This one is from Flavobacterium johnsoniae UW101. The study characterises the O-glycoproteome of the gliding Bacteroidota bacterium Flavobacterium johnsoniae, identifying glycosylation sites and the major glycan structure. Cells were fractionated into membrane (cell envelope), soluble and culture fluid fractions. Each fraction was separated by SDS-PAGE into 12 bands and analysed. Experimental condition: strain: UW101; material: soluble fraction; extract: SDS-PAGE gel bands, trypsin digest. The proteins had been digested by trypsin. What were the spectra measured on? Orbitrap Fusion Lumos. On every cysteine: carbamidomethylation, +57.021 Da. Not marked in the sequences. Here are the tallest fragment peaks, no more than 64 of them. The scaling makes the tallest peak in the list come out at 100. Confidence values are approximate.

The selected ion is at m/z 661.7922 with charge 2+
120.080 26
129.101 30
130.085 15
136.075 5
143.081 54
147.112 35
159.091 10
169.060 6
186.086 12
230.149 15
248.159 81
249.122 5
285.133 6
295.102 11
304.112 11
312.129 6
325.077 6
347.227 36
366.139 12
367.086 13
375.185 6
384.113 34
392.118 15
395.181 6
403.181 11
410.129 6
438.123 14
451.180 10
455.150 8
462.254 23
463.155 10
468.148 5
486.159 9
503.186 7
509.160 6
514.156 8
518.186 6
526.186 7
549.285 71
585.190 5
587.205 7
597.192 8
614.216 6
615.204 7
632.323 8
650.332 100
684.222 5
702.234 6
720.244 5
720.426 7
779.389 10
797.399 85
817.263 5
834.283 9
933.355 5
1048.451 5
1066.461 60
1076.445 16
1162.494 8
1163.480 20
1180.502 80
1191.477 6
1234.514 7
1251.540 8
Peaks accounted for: 120.080 imm(F) | 129.101 y1-H2O+ | 130.085 y1-NH3+ | 143.081 b2+ | 147.112 y1+ | 186.086 int. AN | 230.149 y2-H2O+ | 248.159 y2+ | 249.122 int. FT | 304.112 int. TSD | 347.227 y3+ | 384.113 int. NN(-17.03)GD | 403.181 int. TSDV | 451.180 int. DFTS | 462.254 y4+ | 509.160 b6-NH3+ | 526.186 b6+ | 549.285 y5+ | 632.323 y6-H2O+ | 650.332 y6+ | 779.389 y7-H2O+ | 797.399 y7+ | 1048.451 y10-H2O+ | 1066.461 y10+ | 1162.494 y11-H2O+ | 1163.480 y11-NH3+ | 1180.502 y11+ | 1234.514 y12-NH3+ | 1251.540 y12+
Peptide call: AANN(-17.03)GDFTSDVTK (confidence 70%); something unlisted (confidence 30%)